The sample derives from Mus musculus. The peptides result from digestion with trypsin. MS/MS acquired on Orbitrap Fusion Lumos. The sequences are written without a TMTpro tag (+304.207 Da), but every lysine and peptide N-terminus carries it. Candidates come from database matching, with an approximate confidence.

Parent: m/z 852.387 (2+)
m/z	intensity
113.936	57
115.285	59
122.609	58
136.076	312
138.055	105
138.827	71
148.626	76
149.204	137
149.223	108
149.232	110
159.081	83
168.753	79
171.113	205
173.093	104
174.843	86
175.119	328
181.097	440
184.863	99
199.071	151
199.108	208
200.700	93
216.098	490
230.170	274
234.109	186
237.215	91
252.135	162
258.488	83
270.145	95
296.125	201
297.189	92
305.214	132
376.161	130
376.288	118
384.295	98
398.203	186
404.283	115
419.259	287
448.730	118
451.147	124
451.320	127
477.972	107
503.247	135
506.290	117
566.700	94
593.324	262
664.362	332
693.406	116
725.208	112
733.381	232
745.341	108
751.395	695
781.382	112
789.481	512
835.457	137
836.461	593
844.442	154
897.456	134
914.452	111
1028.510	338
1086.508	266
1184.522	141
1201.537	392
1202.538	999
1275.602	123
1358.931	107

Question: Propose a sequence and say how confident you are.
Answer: NSSASYGDDPTAQS - confident, 99%

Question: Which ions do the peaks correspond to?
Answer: Y immonium at 136.08, y2-H2O at 216.10, y2 at 234.11, internal PTA-H2O at 252.14, internal PTA at 270.15, tag ion at 305.21, internal PTAQ at 398.20, b1 at 419.26, internal YGDD at 451.15, y5 at 503.25, b2 at 506.29, b3 at 593.32, b4 at 664.36, b5-H2O at 733.38, b5 at 751.40, b6 at 914.45, b8 at 1086.51, b9 at 1201.54

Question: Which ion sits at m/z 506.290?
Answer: m/z 506.290 corresponds to b2, i.e. the first 2 residues (NS), charge 1+.

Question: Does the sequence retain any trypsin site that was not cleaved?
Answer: Missed cleavages: none.